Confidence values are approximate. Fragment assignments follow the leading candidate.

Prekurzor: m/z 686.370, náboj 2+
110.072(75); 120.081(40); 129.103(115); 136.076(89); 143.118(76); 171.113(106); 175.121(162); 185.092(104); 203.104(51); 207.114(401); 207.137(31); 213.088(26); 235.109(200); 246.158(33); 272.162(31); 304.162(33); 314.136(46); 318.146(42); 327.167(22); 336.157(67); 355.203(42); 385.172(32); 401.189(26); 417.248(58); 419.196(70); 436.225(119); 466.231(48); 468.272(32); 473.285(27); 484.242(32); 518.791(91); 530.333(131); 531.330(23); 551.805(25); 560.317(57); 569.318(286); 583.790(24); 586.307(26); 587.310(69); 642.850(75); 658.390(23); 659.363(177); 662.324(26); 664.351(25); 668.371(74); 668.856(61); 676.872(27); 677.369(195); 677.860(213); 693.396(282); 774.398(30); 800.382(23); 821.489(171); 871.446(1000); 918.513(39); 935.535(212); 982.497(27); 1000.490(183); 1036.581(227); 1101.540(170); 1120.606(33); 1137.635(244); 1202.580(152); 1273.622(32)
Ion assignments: 175.121: y1 +R | 304.162: y2 +E | 417.248: y3 +L | 530.333: y4 +L | 693.396: y5 +Y | 821.489: y6 +K | 935.535: y7 +N | 468.272: y7^2 | 1036.581: y8 +T | 518.791: y8^2 | 1137.635: y9 +T | 569.318: y9^2 | 642.850: y10^2 +F | 235.109: b2 +SF | 336.157: b3 +T | 918.513: y7-NH3 | 1120.606: y9-NH3 | 560.317: y9-H2O^2 | 318.146: b3-H2O | 419.196: b4-H2O | 662.324: b6-NH3 | 207.114: a2 | 677.369: prec-H2O^2 | 677.860: prec-NH3^2 | 185.092: internal TT-H2O | 203.104: internal TT | 120.081: immonium F | 136.076: immonium Y
Hits:
1) SFTTNKYLLER, probability 99%
Modifications: none | Chemical formula: C62H98N16O19 | Precursor neutral mass: 1370.725 Da

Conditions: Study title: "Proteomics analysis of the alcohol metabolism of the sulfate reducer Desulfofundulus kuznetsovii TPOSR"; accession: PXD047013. The sample is from Desulfofundulus sp. TPOSR. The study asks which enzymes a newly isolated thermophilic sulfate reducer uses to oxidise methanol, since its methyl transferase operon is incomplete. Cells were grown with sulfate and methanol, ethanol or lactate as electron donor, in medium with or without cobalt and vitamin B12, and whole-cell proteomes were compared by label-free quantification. Sample details: strain: TPOSR (DSM 110707); genome: GCF_011393055.1; material: cells; treatment: lactate (20 mM) as electron donor; time: mid-exponential phase. Proteolysis was carried out with trypsin. How were the spectra acquired? On Orbitrap Exploris 480, using HCD.